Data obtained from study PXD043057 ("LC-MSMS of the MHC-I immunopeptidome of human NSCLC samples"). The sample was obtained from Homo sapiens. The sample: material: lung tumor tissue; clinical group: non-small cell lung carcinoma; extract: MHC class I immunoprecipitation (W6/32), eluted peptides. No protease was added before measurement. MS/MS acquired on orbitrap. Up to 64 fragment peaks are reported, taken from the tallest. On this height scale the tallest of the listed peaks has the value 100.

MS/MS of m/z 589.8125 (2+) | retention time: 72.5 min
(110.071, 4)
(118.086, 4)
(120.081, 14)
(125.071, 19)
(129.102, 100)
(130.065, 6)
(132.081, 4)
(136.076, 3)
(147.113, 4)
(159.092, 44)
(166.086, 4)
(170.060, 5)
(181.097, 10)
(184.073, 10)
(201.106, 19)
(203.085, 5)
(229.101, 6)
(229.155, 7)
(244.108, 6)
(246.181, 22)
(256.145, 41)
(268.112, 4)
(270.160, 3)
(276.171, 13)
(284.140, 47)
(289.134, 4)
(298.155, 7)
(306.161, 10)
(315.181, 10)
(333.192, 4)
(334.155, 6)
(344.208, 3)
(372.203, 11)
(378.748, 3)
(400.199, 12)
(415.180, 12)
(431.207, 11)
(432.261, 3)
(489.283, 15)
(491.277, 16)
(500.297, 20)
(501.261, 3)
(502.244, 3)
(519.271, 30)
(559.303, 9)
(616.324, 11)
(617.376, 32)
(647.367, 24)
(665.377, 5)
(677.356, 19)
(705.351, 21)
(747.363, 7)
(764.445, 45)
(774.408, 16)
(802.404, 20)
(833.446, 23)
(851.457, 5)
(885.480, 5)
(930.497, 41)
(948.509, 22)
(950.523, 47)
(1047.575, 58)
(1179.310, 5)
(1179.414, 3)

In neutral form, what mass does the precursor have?
1177.610 Da, found by subtracting 1.00728 from the m/z and multiplying the difference by 2.

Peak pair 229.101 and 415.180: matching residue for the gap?
Gap: 186.079 | Match: tryptophan (W) | Residue mass: 186.079

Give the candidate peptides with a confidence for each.
MPWFKGWKV (confident)

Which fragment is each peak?
* 118.086 = y1
* 120.081 = imm(F)
* 159.092 = imm(W)
* 201.106 = a2
* 229.101 = b2
* 229.155 = y2-NH3
* 246.181 = y2
* 333.192 = internal FKG
* 372.203 = internal KGW
* 415.180 = b3
* 431.207 = internal PWF
* 432.261 = y3
* 489.283 = y4
* 500.297 = internal KGWK
* 519.271 = internal WFKG
* 559.303 = internal PWFK
* 616.324 = internal PWFKG
* 617.376 = y5
* 747.363 = b6
* 764.445 = y6
* 802.404 = internal PWFKGW
* 950.523 = y7
* 1047.575 = y8

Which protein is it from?
Elongation factor 1-alpha 1 (EEF1A1, P68104), residues 208 to 216 (other genes whose proteins hold it: 2).